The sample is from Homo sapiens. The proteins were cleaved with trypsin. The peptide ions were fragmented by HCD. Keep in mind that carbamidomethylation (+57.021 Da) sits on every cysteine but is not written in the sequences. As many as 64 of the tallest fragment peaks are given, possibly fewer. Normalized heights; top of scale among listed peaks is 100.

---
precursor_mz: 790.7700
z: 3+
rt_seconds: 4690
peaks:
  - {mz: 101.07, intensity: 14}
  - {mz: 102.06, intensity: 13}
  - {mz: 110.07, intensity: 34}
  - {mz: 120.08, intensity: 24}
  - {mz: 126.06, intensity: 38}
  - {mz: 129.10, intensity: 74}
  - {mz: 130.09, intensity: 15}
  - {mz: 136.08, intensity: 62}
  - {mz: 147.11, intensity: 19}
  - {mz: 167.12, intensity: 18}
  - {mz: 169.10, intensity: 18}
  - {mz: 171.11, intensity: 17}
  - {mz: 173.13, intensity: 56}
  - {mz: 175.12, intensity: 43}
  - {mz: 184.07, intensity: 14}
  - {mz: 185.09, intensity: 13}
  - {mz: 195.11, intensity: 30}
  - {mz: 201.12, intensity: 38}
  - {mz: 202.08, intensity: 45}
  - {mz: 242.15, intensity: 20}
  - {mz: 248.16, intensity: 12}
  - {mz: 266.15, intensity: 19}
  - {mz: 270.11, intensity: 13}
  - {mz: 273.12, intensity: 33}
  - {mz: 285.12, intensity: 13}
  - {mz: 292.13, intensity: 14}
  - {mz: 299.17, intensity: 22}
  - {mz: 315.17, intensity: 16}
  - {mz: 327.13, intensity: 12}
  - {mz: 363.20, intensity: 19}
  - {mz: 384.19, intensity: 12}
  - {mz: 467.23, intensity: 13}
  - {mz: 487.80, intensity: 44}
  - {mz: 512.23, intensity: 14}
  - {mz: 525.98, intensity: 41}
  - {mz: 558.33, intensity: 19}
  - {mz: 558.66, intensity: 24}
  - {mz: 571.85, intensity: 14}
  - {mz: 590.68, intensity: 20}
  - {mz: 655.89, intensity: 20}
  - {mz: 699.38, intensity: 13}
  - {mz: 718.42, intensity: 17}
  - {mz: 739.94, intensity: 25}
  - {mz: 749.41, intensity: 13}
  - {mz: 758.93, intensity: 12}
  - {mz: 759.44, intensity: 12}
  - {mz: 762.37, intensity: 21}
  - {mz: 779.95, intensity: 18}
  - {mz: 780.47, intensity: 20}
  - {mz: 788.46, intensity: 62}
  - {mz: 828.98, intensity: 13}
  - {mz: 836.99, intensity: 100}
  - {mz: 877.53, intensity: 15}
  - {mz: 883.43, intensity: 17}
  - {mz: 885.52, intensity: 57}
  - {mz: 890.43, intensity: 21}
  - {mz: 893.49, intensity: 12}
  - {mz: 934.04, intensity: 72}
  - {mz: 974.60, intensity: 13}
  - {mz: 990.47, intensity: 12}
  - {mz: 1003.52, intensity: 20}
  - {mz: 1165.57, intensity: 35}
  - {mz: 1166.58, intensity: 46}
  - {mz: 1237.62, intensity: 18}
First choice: SLNSTPPPPPAPAPAPPPALARPR as its M+1 isotope - likely; alternatively SLN[Deamidated]STPPPPPAPAPAPPPALARPR - long shot
Protein: Epidermal growth factor receptor kinase substrate 8-like protein 1 (EPS8L1, Q8TE68); Observed mass: 2369.288 Da (M+1 peak)
Peak labels under the best match: 836.99 = y17^2 | 934.04 = y19^2 | 788.46 = y16^2 | 885.52 = y18^2 | 173.13 = a2 | 487.80 = y9^2 | 175.12 = y1 | 201.12 = b2 | 739.94 = y15^2 | 655.89 = y13^2 | 363.20 = int. PPPA | 266.15 = int. PPA | 779.95 = y16-NH3^2 | 315.17 = b3 | 877.53 = y8 | 571.85 = y11^2 | 974.60 = y9 | 384.19 = b4-H2O